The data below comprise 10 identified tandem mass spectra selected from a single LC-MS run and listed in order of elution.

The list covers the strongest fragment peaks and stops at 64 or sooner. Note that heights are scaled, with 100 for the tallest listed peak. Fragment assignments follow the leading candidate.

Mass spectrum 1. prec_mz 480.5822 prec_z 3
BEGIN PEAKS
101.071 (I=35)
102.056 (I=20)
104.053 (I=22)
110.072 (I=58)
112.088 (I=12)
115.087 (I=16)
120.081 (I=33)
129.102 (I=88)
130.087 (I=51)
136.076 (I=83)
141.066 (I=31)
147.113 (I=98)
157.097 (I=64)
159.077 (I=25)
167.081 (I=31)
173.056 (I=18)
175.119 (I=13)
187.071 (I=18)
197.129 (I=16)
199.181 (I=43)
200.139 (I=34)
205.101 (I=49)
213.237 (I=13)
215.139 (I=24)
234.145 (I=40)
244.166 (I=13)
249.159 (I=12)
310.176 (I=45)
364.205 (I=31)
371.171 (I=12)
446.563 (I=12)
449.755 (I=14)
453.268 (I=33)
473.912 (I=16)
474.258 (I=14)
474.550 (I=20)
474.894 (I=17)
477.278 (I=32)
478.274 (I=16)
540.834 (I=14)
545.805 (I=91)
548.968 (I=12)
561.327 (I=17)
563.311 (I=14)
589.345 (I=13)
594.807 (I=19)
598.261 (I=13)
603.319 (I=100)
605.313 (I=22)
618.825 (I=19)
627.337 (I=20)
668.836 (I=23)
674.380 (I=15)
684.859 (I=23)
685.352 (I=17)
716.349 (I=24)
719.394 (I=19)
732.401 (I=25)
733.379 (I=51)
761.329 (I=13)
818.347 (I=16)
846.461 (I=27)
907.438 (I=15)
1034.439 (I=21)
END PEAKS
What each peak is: 147.113 -> y1, 234.145 -> y2, 478.274 -> y4, 563.311 -> y9++, 627.337 -> y10++, 684.859 -> y11++, 187.071 -> b2, 129.102 -> y1-H2O, 130.087 -> y1-NH3, 618.825 -> y10-NH3++, 159.077 -> a2, 101.071 -> immonium Q, 104.053 -> immonium M, 112.088 -> immonium R-NH3, 136.076 -> immonium Y
Shortlist:
  ADQQSRYIMISK: 0.99
Bond coverage: 6 of 11; Neutral mass: 1438.725 Da

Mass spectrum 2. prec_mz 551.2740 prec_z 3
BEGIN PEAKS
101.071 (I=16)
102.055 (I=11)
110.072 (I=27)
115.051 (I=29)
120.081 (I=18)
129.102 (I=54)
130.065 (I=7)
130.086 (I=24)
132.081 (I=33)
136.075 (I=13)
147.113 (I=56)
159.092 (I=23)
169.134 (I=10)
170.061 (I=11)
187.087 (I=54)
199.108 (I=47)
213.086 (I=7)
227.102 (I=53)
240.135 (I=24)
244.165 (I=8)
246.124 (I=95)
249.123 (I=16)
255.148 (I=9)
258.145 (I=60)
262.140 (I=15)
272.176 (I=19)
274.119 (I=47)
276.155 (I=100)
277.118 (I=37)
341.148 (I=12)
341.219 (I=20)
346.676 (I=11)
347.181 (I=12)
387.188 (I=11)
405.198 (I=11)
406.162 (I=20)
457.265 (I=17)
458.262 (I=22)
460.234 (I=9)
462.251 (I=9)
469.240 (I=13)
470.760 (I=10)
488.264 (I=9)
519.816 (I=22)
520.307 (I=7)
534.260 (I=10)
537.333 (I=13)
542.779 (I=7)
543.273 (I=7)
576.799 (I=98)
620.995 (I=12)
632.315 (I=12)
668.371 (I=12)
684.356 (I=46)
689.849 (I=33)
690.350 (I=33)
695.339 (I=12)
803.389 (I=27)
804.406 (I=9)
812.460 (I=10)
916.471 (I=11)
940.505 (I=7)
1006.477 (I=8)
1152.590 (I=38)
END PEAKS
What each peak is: 147.113 -> y1, 262.140 -> y2, 458.262 -> y4, 684.356 -> y6, 812.460 -> y7, 940.505 -> y8, 470.760 -> y8++, 1152.590 -> y10, 576.799 -> y10++, 689.849 -> y12++, 460.234 -> y12+++, 274.119 -> b2, 129.102 -> y1-H2O, 130.086 -> y1-NH3, 462.251 -> y8-NH3++, 632.315 -> y11-H2O++, 246.124 -> a2, 341.148 -> internal-PDQ, 469.240 -> internal-PDQK, 695.339 -> internal-PEPDQK, 101.071 -> immonium Q, 102.055 -> immonium E, 159.092 -> immonium W, 690.350 -> y12++ iso1
Shortlist:
  SWPEPDQKPEPVDK: 0.99
Bond coverage: 8 of 13; Neutral mass: 1650.800 Da

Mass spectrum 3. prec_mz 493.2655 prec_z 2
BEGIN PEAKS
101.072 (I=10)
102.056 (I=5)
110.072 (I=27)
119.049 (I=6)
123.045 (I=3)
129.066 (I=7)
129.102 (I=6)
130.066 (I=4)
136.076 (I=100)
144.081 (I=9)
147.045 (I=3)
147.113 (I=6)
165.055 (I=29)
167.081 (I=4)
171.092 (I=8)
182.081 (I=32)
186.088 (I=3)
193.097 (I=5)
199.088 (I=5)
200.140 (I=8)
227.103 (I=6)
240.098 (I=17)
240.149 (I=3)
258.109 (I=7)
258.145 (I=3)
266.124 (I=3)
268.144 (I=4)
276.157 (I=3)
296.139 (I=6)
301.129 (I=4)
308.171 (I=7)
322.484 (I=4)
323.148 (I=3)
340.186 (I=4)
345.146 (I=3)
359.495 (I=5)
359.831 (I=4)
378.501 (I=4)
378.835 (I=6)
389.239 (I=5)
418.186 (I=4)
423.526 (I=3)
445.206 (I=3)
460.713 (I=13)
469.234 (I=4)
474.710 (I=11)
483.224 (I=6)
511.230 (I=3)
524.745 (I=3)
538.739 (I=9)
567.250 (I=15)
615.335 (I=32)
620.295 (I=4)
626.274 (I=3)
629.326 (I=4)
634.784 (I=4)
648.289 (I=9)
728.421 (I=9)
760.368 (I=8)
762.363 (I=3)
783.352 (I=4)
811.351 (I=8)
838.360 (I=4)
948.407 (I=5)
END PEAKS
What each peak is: 147.113 -> y1, 276.157 -> y2, 389.239 -> y3, 615.335 -> y5, 308.171 -> y5++, 728.421 -> y6, 258.109 -> b2, 129.102 -> y1-H2O, 258.145 -> y2-H2O, 240.098 -> b2-H2O, 102.056 -> a1, 101.072 -> immonium Q
Shortlist:
  EQLPELEK: 0.98
Bond coverage: 5 of 7; Neutral mass: 984.516 Da

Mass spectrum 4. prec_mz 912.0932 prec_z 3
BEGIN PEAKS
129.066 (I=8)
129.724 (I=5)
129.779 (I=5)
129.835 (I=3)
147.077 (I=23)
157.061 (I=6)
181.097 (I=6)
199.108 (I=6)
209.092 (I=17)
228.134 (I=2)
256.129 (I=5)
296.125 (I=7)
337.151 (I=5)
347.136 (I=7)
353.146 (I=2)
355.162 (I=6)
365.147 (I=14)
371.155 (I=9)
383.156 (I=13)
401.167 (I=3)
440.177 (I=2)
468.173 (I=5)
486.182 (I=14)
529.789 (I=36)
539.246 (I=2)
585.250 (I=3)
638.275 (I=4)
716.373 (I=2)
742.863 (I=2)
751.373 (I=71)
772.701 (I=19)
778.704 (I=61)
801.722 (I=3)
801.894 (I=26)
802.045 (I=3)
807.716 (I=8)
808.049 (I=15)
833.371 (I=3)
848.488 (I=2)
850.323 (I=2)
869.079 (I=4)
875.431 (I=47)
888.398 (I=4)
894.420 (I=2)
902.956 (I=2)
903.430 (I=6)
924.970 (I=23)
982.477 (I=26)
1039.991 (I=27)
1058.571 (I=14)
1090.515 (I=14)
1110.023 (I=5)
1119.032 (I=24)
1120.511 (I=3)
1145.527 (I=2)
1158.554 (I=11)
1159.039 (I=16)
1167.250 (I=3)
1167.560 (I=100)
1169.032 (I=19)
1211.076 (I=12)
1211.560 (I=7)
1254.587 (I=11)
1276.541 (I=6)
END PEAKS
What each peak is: 1058.571 -> y9, 529.789 -> y9++, 751.373 -> y14++, 801.894 -> y15++, 875.431 -> y16++, 924.970 -> y17++, 982.477 -> y18++, 1039.991 -> y19++, 1090.515 -> y20++, 1119.032 -> y21++, 1167.560 -> y22++, 1211.076 -> y23++, 807.716 -> y23+++, 1254.587 -> y24++, 869.079 -> y25+++, 401.167 -> b4, 742.863 -> y14-NH3++, 1110.023 -> y21-H2O++, 1158.554 -> y22-H2O++, 1159.039 -> y22-NH3++, 209.092 -> b2-H2O, 296.125 -> b3-H2O, 383.156 -> b4-H2O, 638.275 -> b7-H2O, 199.108 -> a2, 256.129 -> internal-PGT, 371.155 -> internal-PGTD, 486.182 -> internal-PGTDD, 585.250 -> internal-PGTDDV, 808.049 -> y23+++ iso1
Shortlist:
  EPSSPGTDDVFTPGSSDSPSSQRIQR: 0.90
Bond coverage: 13 of 25; Neutral mass: 2733.258 Da

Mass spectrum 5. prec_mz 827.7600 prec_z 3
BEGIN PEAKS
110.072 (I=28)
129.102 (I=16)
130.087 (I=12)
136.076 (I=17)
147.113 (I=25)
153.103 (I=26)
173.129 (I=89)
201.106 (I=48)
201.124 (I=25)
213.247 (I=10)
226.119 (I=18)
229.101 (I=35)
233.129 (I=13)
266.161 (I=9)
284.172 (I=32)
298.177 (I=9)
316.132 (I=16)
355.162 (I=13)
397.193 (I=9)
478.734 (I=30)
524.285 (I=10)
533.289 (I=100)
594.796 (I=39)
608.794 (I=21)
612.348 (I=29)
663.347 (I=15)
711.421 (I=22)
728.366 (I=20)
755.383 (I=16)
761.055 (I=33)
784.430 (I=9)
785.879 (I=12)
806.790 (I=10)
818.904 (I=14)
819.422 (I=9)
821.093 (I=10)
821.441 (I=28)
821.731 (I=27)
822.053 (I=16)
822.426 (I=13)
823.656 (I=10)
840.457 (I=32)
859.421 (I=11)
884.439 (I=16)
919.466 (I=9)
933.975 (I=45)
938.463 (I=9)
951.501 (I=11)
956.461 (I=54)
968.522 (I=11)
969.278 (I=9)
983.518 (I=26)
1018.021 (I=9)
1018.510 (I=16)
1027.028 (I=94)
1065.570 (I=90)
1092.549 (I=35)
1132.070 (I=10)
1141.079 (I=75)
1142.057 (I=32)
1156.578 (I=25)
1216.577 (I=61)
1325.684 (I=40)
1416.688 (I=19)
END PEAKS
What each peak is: 147.113 -> y1, 284.172 -> y2, 612.348 -> y6, 711.421 -> y7, 840.457 -> y8, 968.522 -> y9, 1065.570 -> y10, 533.289 -> y10++, 1325.684 -> y12, 663.347 -> y12++, 884.439 -> y16++, 933.975 -> y17++, 983.518 -> y18++, 1027.028 -> y19++, 1092.549 -> y20++, 1141.079 -> y21++, 761.055 -> y21+++, 201.124 -> b2, 298.177 -> b3, 1156.578 -> b11, 1416.688 -> b13, 129.102 -> y1-H2O, 130.087 -> y1-NH3, 266.161 -> y2-H2O, 524.285 -> y10-H2O++, 818.904 -> y15-NH3++, 1018.021 -> y19-H2O++, 1018.510 -> y19-NH3++, 1132.070 -> y21-H2O++, 173.129 -> a2, 201.106 -> internal-PM-CO, 226.119 -> internal-PQ, 229.101 -> internal-PM, 316.132 -> internal-PMS, 355.162 -> internal-PQE, 110.072 -> immonium H, 136.076 -> immonium Y
Shortlist:
  SLPMSVVNRGDPYPQEVGATVHK: 0.99
Bond coverage: 14 of 22; Neutral mass: 2480.258 Da

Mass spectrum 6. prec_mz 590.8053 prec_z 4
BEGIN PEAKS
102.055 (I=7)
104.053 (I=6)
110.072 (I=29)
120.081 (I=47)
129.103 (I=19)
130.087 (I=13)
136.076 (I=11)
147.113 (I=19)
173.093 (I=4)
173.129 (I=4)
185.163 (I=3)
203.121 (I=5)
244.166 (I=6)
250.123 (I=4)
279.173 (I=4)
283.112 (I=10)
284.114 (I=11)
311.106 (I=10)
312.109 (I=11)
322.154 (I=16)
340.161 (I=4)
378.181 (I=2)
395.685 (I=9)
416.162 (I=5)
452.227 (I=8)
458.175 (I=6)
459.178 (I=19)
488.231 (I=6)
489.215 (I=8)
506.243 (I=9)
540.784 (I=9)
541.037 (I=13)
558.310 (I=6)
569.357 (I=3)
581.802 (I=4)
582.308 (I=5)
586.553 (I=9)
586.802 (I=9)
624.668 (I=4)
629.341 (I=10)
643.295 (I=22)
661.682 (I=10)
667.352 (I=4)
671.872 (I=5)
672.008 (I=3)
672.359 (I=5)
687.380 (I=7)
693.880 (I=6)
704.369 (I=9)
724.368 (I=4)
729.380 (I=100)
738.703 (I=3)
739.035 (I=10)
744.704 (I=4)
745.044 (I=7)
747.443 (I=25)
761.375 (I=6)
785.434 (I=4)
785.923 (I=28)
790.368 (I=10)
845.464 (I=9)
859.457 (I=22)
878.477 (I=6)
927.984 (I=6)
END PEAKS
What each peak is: 147.113 -> y1, 250.123 -> y2, 378.181 -> y3, 506.243 -> y4, 643.295 -> y5, 322.154 -> y5++, 790.368 -> y6, 395.685 -> y6++, 452.227 -> y7++, 340.161 -> y8+++, 540.784 -> y18++++, 558.310 -> b9++, 671.872 -> b12++, 729.380 -> b13++, 785.923 -> b14++, 859.457 -> b15++, 927.984 -> b16++, 661.682 -> b17+++, 704.369 -> b18+++, 738.703 -> b19+++, 129.103 -> y1-H2O, 130.087 -> y1-NH3, 488.231 -> y4-H2O, 489.215 -> y4-NH3, 173.093 -> a2, 586.553 -> prec-NH3++++, 102.055 -> immonium E, 110.072 -> immonium H, 120.081 -> immonium F, 541.037 -> y18++++ iso1, 586.802 -> prec-NH3++++ iso1
Shortlist:
  AEVRLQFRDVAGDIFHQQCK: 0.90
Bond coverage: 10 of 19; Neutral mass: 2359.192 Da

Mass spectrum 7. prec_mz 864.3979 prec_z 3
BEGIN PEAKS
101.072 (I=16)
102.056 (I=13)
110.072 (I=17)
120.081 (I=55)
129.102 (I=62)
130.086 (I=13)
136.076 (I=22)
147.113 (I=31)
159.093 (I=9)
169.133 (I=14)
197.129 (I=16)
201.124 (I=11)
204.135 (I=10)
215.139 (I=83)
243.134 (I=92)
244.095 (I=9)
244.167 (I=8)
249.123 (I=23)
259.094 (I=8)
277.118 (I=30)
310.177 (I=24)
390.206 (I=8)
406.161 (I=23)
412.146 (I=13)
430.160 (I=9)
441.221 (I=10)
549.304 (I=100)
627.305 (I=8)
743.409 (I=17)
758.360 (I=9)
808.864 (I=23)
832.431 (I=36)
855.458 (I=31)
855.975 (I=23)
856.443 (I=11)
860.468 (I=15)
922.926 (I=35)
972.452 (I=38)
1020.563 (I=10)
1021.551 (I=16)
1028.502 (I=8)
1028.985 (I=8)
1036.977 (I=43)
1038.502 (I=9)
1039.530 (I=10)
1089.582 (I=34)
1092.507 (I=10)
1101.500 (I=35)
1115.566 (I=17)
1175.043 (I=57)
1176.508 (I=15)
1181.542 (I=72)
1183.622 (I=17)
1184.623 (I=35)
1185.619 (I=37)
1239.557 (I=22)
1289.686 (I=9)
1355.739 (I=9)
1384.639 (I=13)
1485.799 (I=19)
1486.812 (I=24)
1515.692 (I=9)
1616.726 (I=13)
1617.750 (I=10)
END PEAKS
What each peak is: 147.113 -> y1, 310.177 -> y2, 441.221 -> y3, 627.305 -> y4, 1039.530 -> y7, 1384.639 -> y10, 1515.692 -> y11, 1616.726 -> y12, 808.864 -> y12++, 922.926 -> y14++, 972.452 -> y15++, 1036.977 -> y16++, 1101.500 -> y17++, 1175.043 -> y18++, 1239.557 -> y19++, 243.134 -> b2, 390.206 -> b3, 129.102 -> y1-H2O, 130.086 -> y1-NH3, 1092.507 -> y17-H2O++, 215.139 -> a2, 249.123 -> internal-EF-CO, 259.094 -> internal-EE, 277.118 -> internal-EF, 406.161 -> internal-EFE, 101.072 -> immonium Q, 102.056 -> immonium E, 120.081 -> immonium F, 136.076 -> immonium Y, 159.093 -> immonium W
Shortlist:
  IEFEEVDITMSEEQRQWMYK: 0.99
Bond coverage: 14 of 19; Neutral mass: 2590.172 Da

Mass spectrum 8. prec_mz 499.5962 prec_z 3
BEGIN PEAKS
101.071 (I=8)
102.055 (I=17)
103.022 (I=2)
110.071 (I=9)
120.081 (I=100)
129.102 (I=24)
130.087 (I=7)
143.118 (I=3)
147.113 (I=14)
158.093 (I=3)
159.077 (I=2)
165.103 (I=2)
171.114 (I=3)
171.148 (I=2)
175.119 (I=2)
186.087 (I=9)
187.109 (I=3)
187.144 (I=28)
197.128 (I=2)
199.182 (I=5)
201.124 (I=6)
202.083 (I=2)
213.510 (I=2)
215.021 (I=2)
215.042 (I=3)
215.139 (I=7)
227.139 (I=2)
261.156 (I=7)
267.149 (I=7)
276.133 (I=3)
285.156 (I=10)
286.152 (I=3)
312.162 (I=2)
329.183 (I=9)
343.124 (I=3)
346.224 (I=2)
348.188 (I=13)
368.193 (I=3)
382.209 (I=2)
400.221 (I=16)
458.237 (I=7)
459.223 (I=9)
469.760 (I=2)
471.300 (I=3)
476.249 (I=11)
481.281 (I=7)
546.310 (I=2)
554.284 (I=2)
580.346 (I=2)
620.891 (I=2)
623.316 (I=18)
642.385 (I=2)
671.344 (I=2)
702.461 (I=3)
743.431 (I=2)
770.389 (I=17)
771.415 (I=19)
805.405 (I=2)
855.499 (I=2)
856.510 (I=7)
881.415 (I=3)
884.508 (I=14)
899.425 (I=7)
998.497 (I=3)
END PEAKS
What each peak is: 147.113 -> y1, 261.156 -> y2, 348.188 -> y3, 476.249 -> y4, 623.316 -> y5, 312.162 -> y5++, 770.389 -> y6, 899.425 -> y7, 998.497 -> y8, 215.139 -> b2, 329.183 -> b3, 400.221 -> b4, 129.102 -> y1-H2O, 130.087 -> y1-NH3, 458.237 -> y4-H2O, 459.223 -> y4-NH3, 881.415 -> y7-H2O, 197.128 -> b2-H2O, 382.209 -> b4-H2O, 481.281 -> b5-H2O, 580.346 -> b6-H2O, 187.144 -> a2, 143.118 -> internal-AV-CO, 158.093 -> internal-NA-CO, 171.114 -> internal-AV, 186.087 -> internal-NA, 202.083 -> internal-SN, 276.133 -> internal-FQ, 285.156 -> internal-NAV, 101.071 -> immonium Q, 102.055 -> immonium E, 120.081 -> immonium F
Shortlist:
  TINAVVEFFQSNK: 0.99
Bond coverage: 11 of 12; Neutral mass: 1495.767 Da

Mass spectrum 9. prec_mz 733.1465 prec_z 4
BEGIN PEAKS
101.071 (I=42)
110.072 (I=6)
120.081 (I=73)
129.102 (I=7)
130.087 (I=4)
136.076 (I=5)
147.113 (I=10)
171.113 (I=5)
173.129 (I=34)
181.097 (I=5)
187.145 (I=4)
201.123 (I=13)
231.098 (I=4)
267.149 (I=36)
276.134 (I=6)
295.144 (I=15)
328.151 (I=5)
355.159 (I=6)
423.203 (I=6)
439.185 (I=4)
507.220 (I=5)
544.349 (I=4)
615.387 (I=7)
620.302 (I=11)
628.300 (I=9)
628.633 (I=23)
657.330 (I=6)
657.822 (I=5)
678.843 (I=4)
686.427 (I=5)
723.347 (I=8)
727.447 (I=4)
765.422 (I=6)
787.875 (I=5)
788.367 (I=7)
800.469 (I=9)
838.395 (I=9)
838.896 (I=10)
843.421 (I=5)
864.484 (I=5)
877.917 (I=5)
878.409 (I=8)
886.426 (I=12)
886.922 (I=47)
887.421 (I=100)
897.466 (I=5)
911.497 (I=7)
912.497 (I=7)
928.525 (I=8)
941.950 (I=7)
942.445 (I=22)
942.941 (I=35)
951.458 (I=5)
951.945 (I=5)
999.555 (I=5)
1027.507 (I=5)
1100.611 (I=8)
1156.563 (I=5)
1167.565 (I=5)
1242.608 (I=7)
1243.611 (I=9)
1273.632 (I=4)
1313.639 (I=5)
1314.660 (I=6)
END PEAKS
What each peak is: 147.113 -> y1, 544.349 -> y5, 615.387 -> y6, 686.427 -> y7, 800.469 -> y8, 928.525 -> y9, 999.555 -> y10, 1100.611 -> y11, 201.123 -> b2, 1273.632 -> b12, 129.102 -> y1-H2O, 130.087 -> y1-NH3, 911.497 -> y9-NH3, 1156.563 -> b11-H2O, 678.843 -> b13-H2O++, 173.129 -> a2, 101.071 -> immonium Q, 912.497 -> y9-NH3 iso1
Shortlist:
  SLEDALNRTSSVTLQTITAQNAAVQAVK: 0.90
Bond coverage: 10 of 27; Neutral mass: 2928.557 Da

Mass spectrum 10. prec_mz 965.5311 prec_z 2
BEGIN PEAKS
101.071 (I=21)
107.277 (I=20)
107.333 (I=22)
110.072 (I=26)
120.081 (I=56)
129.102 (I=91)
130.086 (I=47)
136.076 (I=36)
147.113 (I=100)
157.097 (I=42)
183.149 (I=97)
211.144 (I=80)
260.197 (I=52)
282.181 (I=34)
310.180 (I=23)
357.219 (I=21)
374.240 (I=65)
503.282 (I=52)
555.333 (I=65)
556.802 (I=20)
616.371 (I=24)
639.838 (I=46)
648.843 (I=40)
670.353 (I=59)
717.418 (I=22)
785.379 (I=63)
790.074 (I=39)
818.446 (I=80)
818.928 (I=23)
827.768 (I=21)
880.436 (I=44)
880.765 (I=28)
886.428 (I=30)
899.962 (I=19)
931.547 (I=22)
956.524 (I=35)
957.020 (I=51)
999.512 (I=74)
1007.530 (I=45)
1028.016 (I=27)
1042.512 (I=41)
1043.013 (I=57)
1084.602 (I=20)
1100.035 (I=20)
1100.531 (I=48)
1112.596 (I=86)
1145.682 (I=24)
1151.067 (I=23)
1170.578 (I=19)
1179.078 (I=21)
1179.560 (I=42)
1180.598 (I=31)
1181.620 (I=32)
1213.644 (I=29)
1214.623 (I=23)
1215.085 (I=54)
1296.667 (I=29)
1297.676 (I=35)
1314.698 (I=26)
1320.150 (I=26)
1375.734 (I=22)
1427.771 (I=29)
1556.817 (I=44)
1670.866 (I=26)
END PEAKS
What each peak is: 147.113 -> y1, 260.197 -> y2, 374.240 -> y3, 503.282 -> y4, 616.371 -> y5, 717.418 -> y6, 931.547 -> y8, 1145.682 -> y10, 1375.734 -> y12, 670.353 -> b6, 785.379 -> b7, 886.428 -> b8, 999.512 -> b9, 1112.596 -> b10, 556.802 -> b10++, 1213.644 -> b11, 1314.698 -> b12, 1427.771 -> b13, 1556.817 -> b14, 1670.866 -> b15, 129.102 -> y1-H2O, 130.086 -> y1-NH3, 1297.676 -> b12-NH3, 648.843 -> b12-H2O++, 1084.602 -> a10, 956.524 -> prec-H2O++, 957.020 -> prec-NH3++
Shortlist:
  GRILDDDTIITTLENLK: 0.99
Bond coverage: 12 of 16; Neutral mass: 1929.048 Da

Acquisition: Organism(s): Mus musculus. Experimental condition: strain: C57BL/10J; extract: SDS lysate, MED FASP LysC and trypsin digest. Protease: trypsin. Recorded with HCD fragmentation (instrument: Q Exactive HF).